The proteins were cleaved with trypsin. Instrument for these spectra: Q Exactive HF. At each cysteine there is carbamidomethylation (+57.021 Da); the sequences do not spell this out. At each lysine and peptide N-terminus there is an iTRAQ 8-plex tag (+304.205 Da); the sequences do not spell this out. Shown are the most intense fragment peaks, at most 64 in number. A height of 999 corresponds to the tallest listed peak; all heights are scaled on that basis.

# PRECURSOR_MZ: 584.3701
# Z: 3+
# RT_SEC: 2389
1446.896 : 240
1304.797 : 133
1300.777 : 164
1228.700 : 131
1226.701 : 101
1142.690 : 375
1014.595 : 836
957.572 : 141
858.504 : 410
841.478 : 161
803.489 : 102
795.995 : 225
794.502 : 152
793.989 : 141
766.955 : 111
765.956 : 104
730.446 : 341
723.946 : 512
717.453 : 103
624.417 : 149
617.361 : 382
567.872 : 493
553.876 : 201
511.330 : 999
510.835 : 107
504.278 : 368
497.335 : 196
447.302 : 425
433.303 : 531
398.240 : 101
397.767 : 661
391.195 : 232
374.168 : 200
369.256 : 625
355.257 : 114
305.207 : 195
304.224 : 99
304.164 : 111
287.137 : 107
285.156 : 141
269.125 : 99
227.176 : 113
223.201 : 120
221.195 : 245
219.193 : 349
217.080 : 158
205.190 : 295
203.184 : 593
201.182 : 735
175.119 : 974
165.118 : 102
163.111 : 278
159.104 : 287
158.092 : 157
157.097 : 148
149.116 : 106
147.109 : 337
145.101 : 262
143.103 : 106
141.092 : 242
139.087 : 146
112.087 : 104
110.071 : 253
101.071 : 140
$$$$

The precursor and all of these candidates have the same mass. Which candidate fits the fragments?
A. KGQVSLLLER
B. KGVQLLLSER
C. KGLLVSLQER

B
How many b and y ions match? 8 for A, 15 for B and 6 for C.

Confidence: very high, 99%
Annotated peaks:
101.071,Q immonium
112.087,R-NH3 immonium
157.097,GV internal
158.092,y1-NH3+
175.119,y1+
217.080,SE internal
227.176,LL internal
285.156,GVQ internal
287.137,y2-NH3+
304.164,y2+
369.256,b1++
374.168,y3-NH3+
391.195,y3+
397.767,b2++
398.240,GVQL internal
447.302,b3++
504.278,y4+
511.330,b4++
567.872,b5++
617.361,y5+
624.417,b6++
730.446,y6+
841.478,y7-NH3+
858.504,y7+
957.572,y8+
1014.595,y9+